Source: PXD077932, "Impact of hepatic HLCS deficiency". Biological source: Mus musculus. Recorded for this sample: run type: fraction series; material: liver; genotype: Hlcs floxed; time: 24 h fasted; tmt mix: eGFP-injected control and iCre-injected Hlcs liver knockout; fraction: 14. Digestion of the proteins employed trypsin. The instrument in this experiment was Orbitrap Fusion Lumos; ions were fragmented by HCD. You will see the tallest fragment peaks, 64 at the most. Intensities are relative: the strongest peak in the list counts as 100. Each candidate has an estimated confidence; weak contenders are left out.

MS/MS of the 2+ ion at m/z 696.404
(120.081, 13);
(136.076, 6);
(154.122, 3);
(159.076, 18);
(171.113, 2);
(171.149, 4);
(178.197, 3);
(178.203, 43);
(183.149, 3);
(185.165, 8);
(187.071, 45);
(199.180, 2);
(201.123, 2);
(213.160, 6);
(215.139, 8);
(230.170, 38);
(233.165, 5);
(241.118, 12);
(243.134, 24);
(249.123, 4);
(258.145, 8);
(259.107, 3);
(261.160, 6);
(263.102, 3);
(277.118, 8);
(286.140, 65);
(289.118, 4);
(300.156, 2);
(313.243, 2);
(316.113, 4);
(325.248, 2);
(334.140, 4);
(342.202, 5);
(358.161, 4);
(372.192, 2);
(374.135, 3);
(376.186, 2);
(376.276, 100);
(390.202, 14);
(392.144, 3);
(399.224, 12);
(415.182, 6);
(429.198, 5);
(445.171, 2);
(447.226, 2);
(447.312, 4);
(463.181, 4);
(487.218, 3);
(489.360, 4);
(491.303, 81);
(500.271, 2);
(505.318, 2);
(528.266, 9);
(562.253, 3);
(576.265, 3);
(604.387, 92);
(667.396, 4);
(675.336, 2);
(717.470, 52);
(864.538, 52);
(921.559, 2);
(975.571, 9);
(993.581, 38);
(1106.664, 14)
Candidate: DAVIEFLLDK(+229.16)
ID confidence: 99%
Elemental formula: C62[13C]4H107N12[15N]O19
Calculated monoisotopic mass: 1390.7911 Da
Bond coverage: 8 of 9
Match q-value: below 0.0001
Protein's organism: Mus musculus
Order not shown by the fragments: D1-A2
Ion assignments: 120.08 immonium F | 159.08 a2+ | 171.11 internal-AV | 185.17 internal-VI-CO | 187.07 b2+ | 213.16 internal-VI | 215.14 internal-IE-CO | 230.17 whole tag | 233.17 internal-FL-CO | 243.13 internal-IE | 249.12 internal-EF-CO | 258.15 a3+ | 259.11 internal-EF-H2O | 261.16 internal-FL | 277.12 internal-EF | 286.14 b3+ | 342.20 internal-VIE | 372.19 internal-IEF-H2O | 376.28 y1+ | 390.20 internal-IEF | 399.22 b4+ | 491.30 y2+ | 500.27 a5+ | 528.27 b5+ | 604.39 y3+ | 675.34 b6+ | 717.47 y4+ | 864.54 y5+ | 975.57 y6-H2O+ | 993.58 y6+ | 1106.66 y7+